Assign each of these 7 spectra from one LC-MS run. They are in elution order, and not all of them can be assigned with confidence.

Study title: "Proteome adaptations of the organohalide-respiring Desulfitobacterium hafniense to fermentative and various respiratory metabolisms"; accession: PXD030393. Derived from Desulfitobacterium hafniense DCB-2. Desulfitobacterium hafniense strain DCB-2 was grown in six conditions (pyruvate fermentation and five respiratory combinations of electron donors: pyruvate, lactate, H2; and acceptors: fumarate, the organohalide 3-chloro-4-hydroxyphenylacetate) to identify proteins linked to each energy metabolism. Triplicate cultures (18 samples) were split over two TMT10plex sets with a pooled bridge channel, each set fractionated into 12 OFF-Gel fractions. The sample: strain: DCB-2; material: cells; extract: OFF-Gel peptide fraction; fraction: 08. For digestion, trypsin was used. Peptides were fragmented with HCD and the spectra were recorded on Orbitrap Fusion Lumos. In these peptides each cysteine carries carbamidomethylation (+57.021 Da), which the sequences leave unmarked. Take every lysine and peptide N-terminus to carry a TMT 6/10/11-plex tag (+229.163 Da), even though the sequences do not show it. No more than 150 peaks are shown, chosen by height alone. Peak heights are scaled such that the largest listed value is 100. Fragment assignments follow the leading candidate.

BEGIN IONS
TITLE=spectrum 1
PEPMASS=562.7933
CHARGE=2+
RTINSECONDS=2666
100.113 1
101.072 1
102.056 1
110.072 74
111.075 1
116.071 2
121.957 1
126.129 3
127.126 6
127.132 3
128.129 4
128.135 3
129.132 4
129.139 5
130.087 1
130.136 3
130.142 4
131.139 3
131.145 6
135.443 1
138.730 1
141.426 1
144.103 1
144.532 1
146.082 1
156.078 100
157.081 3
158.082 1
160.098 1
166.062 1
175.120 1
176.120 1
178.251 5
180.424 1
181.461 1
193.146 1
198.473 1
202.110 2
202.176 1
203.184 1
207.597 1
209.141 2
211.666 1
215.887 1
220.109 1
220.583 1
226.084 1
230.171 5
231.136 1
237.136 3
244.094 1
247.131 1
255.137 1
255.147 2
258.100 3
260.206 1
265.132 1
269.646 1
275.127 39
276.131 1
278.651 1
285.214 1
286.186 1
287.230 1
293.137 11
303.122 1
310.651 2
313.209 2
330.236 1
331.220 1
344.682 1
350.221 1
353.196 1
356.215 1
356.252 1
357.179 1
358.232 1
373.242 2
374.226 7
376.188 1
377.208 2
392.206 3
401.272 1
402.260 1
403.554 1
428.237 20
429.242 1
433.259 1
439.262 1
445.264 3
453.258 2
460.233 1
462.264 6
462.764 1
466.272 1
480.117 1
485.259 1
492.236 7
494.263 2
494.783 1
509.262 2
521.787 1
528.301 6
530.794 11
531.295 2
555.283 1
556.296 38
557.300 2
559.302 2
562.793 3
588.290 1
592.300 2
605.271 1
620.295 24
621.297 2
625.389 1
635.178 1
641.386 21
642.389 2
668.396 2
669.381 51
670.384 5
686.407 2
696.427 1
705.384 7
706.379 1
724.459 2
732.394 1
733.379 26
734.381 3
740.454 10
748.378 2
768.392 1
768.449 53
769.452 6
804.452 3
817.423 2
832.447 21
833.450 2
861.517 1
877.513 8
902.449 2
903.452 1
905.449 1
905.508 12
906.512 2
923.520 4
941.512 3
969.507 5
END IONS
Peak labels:
156.078	y1
293.137	y2
392.206	y3
748.378	y6
377.208	b1
492.236	b2
620.295	b3
733.379	b4
832.447	b5
969.507	b6
485.259	b6^2
275.127	y2-18
428.237	b2-64
556.296	b3-64
669.381	b4-64
768.449	b5-64
905.508	b6-64
592.300	a3
705.384	a4
804.452	a5
941.512	a6
530.794	precursor-64^2
562.793	precursor^2
209.141	internal-VH-28
237.136	internal-VH
244.094	internal-DQ
350.221	internal-IVH
357.179	internal-DQI
101.072	immonium Q
110.072	immonium H
230.171	tag ion
126.129	reporter ion
127.126	reporter ion
127.132	reporter ion
128.129	reporter ion
128.135	reporter ion
129.132	reporter ion
129.139	reporter ion
130.136	reporter ion
130.142	reporter ion
131.139	reporter ion
131.145	reporter ion
111.075	immonium H 13C
157.081	y1 13C
276.131	y2-18 13C
429.242	b2-64 13C
531.295	precursor-64^2 13C
557.300	b3-64 13C
621.297	b3 13C
670.384	b4-64 13C
734.381	b4 13C
769.452	b5-64 13C
833.450	b5 13C
906.512	b6-64 13C
Best hit: M(ox)DQIVHH
Match confidence: 99%
Lower-ranked matches: nothing close
Molecular formula: C45[13C]4H78N13[15N]O14S
Cleavages seen: 6 of 6
Peptide ends: one end was not made by the enzyme
Order not fixed by the main ion series: none

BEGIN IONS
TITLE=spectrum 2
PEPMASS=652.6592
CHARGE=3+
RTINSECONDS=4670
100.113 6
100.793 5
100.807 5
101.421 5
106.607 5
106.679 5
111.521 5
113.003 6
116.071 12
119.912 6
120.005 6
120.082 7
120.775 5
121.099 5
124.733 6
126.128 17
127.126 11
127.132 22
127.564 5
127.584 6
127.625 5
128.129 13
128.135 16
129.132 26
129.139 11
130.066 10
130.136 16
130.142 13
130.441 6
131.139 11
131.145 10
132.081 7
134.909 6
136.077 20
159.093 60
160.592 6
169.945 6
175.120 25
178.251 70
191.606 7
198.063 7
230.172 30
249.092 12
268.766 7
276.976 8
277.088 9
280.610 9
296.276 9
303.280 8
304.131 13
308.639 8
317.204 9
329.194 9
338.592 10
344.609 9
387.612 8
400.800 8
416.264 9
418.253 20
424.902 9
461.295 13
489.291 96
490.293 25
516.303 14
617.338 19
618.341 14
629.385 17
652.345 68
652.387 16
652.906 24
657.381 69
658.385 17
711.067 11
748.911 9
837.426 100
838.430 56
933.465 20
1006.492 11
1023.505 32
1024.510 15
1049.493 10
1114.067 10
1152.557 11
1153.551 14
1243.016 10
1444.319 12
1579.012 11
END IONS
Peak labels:
175.120	y1
416.264	y3
617.338	y5
837.426	y7
1023.505	y8
1152.557	y9
317.204	b1
418.253	b2
489.291	b3
657.381	b5
933.465	b7
461.295	a3
629.385	a5
249.092	internal-M(ox)Q(deam)-28
277.088	internal-M(ox)Q(deam)
136.077	immonium Y
159.093	immonium W
230.172	tag ion
126.128	reporter ion
127.126	reporter ion
127.132	reporter ion
128.129	reporter ion
128.135	reporter ion
129.132	reporter ion
129.139	reporter ion
130.136	reporter ion
130.142	reporter ion
131.139	reporter ion
131.145	reporter ion
490.293	b3 13C
618.341	y5 13C
658.385	b5 13C
838.430	y7 13C
1024.510	y8 13C
1153.551	y9 13C
Best hit: STAPAM(ox)Q(deam)WGYNSLQR
Match confidence: 90%
Lower-ranked matches: nothing close
Molecular formula: C82[13C]4H131N22[15N]O27S
Cleavages seen: 10 of 14
Order not fixed by the main ion series: P4-A5, G9-Y10, N11-S12, L13-Q14

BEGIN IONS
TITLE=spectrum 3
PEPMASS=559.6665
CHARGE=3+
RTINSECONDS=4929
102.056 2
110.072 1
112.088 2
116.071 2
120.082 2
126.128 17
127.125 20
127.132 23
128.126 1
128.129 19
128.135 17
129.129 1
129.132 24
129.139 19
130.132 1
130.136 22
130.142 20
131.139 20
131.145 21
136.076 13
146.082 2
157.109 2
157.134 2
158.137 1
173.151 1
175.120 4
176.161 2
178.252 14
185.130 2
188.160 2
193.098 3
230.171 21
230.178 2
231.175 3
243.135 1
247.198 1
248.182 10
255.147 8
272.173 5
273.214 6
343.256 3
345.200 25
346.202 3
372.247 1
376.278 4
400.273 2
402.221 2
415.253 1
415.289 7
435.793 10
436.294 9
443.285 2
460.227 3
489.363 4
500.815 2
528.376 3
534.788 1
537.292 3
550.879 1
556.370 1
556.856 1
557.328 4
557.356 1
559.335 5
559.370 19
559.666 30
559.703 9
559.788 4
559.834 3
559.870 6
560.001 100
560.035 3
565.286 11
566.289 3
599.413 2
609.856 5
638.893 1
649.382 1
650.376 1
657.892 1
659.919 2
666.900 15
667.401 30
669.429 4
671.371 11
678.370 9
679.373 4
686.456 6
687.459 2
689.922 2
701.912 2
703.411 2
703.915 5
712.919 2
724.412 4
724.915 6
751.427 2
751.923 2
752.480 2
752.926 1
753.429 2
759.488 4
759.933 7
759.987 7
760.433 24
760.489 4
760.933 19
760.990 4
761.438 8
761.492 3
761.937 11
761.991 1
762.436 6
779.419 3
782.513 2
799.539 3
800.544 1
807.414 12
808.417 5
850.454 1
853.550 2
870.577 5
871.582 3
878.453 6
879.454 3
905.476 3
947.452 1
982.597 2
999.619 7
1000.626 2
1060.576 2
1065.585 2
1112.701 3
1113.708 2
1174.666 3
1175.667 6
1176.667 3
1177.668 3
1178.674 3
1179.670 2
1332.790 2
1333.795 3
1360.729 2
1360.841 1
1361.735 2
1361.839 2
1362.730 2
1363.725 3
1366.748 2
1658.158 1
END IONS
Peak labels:
175.120	y1
272.173	y2
686.456	y4
799.539	y5
400.273	y5^2
870.577	y6
435.793	y6^2
999.619	y7
1112.701	y8
556.856	y8^2
1332.790	y10
666.900	y10^2
345.200	b1
402.221	b2
565.286	b3
678.370	b4
807.414	b5
878.453	b6
703.411	b9^2
157.109	y1-18
255.147	y2-17
669.429	y4-17
782.513	y5-17
853.550	y6-17
982.597	y7-17
657.892	y10-18^2
537.292	a3
650.376	a4
779.419	a5
850.454	a6
559.666	precursor^3
528.376	internal-LGK
599.413	internal-ALGK
102.056	immonium E
112.088	immonium R-17
136.076	immonium Y
230.171	tag ion
126.128	reporter ion
127.125	reporter ion
127.132	reporter ion
128.126	reporter ion
128.129	reporter ion
128.135	reporter ion
129.129	reporter ion
129.132	reporter ion
129.139	reporter ion
130.132	reporter ion
130.136	reporter ion
130.142	reporter ion
131.139	reporter ion
131.145	reporter ion
231.175	tag ion 13C
346.202	b1 13C
436.294	y6^2 13C
557.356	y8^2 13C
566.289	b3 13C
679.373	b4 13C
687.459	y4 13C
800.544	y5 13C
808.417	b5 13C
871.582	y6 13C
879.454	b6 13C
1000.626	y7 13C
1113.708	y8 13C
Best hit: N(deam)GYLEALGKPR
Match confidence: 99%
Lower-ranked matches: nothing close
Molecular formula: C70[13C]8H127N17[15N]2O21
Cleavages seen: 9 of 10
Order not fixed by the main ion series: G8-K9

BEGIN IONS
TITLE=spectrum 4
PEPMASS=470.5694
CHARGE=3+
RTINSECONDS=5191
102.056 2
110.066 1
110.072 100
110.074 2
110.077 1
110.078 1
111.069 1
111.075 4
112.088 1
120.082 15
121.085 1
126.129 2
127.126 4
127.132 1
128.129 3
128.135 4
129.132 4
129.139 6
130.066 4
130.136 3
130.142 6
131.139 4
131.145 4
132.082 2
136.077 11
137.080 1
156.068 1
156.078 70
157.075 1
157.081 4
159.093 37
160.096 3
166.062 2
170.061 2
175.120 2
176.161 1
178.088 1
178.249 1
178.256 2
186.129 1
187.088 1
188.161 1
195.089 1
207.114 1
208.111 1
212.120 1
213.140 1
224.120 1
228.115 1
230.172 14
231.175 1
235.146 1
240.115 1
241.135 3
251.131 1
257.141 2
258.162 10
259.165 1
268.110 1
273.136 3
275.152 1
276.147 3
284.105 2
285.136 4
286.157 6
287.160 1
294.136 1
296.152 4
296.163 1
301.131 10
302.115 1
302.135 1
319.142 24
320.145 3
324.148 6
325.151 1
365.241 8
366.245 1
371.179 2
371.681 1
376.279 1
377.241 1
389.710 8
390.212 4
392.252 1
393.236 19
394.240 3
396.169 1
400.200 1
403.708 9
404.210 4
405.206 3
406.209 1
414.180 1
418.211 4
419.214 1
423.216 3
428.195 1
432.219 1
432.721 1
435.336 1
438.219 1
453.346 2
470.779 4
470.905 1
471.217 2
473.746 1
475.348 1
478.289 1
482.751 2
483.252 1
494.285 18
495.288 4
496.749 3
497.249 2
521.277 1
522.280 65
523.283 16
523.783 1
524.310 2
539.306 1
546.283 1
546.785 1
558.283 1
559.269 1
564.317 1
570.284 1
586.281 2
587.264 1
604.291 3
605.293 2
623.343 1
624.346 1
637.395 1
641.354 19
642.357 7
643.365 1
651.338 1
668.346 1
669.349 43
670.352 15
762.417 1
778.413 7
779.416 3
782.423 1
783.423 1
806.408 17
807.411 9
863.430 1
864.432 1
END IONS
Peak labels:
156.078	y1
319.142	y2
418.211	y3
604.291	y4
371.179	y5^2
393.236	b1
522.280	b2
669.349	b3
806.408	b4
403.708	b4^2
496.749	b5^2
546.283	b6^2
301.131	y2-18
400.200	y3-18
586.281	y4-18
651.338	b3-18
365.241	a1
494.285	a2
641.354	a3
778.413	a4
257.141	internal-FH-28
258.162	internal-WV-28
285.136	internal-FH
286.157	internal-WV
296.152	internal-HW-28
324.148	internal-HW
396.169	internal-EFH-18
414.180	internal-EFH
423.216	internal-HWV
471.217	internal-FHW
570.284	internal-FHWV
102.056	immonium E
110.072	immonium H
120.082	immonium F
136.077	immonium Y
159.093	immonium W
230.172	tag ion
126.129	reporter ion
127.126	reporter ion
127.132	reporter ion
128.129	reporter ion
128.135	reporter ion
129.132	reporter ion
129.139	reporter ion
130.136	reporter ion
130.142	reporter ion
131.139	reporter ion
131.145	reporter ion
121.085	immonium F 13C
137.080	immonium Y 13C
157.081	y1 13C
160.096	immonium W 13C
231.175	tag ion 13C
259.165	internal-WV-28 13C
287.160	internal-WV 13C
302.135	y2-18 13C
320.145	y2 13C
325.151	internal-HW 13C
366.245	a1 13C
371.681	y5^2 13C
394.240	b1 13C
404.210	b4^2 13C
419.214	y3 13C
495.288	a2 13C
497.249	b5^2 13C
523.283	b2 13C
546.785	b6^2 13C
605.293	y4 13C
642.357	a3 13C
643.365	a3 13C2
670.352	b3 13C
779.416	a4 13C
807.411	b4 13C
Best hit: YEFHWVYH
Match confidence: 99%
Lower-ranked matches: nothing close
Molecular formula: C68[13C]4H89N14[15N]O15
Cleavages seen: 7 of 7
Peptide ends: one end was not made by the enzyme
Order not fixed by the main ion series: none

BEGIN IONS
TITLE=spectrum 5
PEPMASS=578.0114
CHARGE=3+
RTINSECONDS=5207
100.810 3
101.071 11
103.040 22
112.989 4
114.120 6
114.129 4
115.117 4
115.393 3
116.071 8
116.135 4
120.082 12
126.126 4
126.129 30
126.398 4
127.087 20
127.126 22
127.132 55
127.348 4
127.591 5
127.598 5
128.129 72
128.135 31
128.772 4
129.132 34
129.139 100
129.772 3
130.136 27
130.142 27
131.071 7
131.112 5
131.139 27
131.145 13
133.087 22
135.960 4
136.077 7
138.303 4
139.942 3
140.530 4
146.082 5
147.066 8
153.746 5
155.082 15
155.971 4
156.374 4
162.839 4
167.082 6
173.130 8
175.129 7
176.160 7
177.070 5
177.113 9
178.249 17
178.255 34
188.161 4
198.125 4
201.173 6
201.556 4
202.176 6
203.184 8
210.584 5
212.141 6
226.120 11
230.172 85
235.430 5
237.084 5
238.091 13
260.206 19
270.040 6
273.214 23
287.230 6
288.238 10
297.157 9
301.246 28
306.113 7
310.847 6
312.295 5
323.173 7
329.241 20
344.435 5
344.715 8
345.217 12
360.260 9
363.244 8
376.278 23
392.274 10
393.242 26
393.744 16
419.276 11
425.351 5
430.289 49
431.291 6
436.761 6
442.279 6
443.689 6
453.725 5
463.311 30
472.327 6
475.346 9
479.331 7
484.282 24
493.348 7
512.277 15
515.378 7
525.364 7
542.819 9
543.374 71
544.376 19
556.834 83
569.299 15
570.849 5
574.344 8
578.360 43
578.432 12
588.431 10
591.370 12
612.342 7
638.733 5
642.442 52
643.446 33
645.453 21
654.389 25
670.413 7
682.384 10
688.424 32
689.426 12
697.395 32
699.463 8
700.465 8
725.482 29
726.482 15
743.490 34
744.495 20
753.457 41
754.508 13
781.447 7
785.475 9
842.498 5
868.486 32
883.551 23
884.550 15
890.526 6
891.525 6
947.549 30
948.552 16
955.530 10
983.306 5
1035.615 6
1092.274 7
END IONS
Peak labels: none made
Best hit: unknown

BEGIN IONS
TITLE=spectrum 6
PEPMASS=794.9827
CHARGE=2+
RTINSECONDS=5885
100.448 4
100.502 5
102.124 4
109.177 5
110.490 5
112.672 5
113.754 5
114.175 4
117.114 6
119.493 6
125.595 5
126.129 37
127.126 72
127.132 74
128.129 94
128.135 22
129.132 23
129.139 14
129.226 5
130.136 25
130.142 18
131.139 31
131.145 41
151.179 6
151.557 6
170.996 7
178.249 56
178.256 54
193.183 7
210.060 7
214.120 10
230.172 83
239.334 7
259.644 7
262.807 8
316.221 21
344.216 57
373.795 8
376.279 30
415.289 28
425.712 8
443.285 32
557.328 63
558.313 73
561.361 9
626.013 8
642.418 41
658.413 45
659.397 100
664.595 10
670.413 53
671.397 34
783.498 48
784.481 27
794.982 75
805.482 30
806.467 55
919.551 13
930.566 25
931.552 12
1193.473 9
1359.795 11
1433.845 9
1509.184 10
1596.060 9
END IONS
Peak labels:
376.279	y1
659.397	y4
806.467	y5
919.551	y6
344.216	b1
443.285	b2
557.328	b3
670.413	b4
783.498	b5
930.566	b6
316.221	a1
415.289	a2
642.418	a4
794.982	precursor^2
214.120	internal-VN
230.172	tag ion
126.129	reporter ion
127.126	reporter ion
127.132	reporter ion
128.129	reporter ion
128.135	reporter ion
129.132	reporter ion
129.139	reporter ion
130.136	reporter ion
130.142	reporter ion
131.139	reporter ion
131.145	reporter ion
Best hit: NVNLIFPGQ(deam)K
Match confidence: 50%
Lower-ranked matches: nothing close

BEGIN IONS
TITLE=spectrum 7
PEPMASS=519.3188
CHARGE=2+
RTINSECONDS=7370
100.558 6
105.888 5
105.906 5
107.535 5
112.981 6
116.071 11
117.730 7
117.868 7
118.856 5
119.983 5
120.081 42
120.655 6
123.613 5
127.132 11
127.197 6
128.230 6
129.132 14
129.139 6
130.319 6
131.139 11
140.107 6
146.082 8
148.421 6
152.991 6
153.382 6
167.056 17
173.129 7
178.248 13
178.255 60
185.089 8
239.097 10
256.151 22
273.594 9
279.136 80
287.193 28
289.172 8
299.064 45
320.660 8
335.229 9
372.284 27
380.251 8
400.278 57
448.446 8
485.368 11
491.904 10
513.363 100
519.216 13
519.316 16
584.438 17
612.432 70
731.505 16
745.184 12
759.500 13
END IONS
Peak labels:
279.136	y2
287.193	b1
400.278	b2
513.363	b3
612.432	b4
759.500	b5
372.284	a2
485.368	a3
584.438	a4
731.505	a5
519.316	precursor^2
120.081	immonium F
127.132	reporter ion
129.132	reporter ion
129.139	reporter ion
131.139	reporter ion
Best hit: GILVFPY
Match confidence: 90%
Lower-ranked matches: nothing close
Molecular formula: C50[13C]4H81N8[15N]O11
Cleavages seen: 5 of 6
Peptide ends: one end was not made by the enzyme
Order not fixed by the main ion series: P6-Y7